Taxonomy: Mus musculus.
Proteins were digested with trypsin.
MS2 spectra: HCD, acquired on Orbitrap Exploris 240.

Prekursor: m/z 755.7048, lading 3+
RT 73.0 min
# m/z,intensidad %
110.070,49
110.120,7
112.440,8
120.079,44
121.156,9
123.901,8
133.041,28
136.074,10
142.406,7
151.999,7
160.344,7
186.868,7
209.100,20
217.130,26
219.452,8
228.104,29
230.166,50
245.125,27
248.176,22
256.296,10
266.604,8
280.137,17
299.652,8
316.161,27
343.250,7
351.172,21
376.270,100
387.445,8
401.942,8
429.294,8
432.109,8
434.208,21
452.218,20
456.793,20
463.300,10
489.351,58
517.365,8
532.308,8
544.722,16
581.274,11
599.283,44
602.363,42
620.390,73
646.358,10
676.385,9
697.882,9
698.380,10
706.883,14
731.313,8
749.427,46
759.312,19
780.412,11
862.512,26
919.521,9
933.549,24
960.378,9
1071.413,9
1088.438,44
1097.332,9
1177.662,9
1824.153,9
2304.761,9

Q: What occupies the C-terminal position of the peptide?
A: Lysine, written K.

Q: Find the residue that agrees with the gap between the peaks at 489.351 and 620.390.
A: With a residue mass of 131.040, methionine (M) matches the gap of 131.039.

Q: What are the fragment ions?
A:
ion	m/z
Imm-H	110.070
Imm-F	120.079
Imm-C(cam)	133.041
b2	209.100
int(PF-CO)	217.130
tag ion	230.166
int(PF)	245.125
b3	280.137
int(PFA)	316.161
b4	351.172
y1	376.270
b5-H2O	434.208
b5	452.218
y2	489.351
b10++	544.722
b6-H2O	581.274
b6	599.283
y3	620.390
a7	731.313
y4	749.427
b7	759.312
y5	862.512
y6	933.549
b9	960.378
b10-NH3	1071.413
b10	1088.438
y8	1177.662

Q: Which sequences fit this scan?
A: HAAATFC[Carbamidomethyl]SNQPFALEMIK[TMT6plex]
Confidence: firm, 99%
Runners-up: none close

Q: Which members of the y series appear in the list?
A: y1, y2, y3, y4, y5, y6 and y8.

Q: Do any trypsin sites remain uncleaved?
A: No missed cleavages.

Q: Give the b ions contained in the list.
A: b2, b3, b4, b5, b6, b7, b9 and b10.

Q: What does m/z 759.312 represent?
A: m/z 759.312 = b7; the first 7 residues (HAAATFC), charge 1+.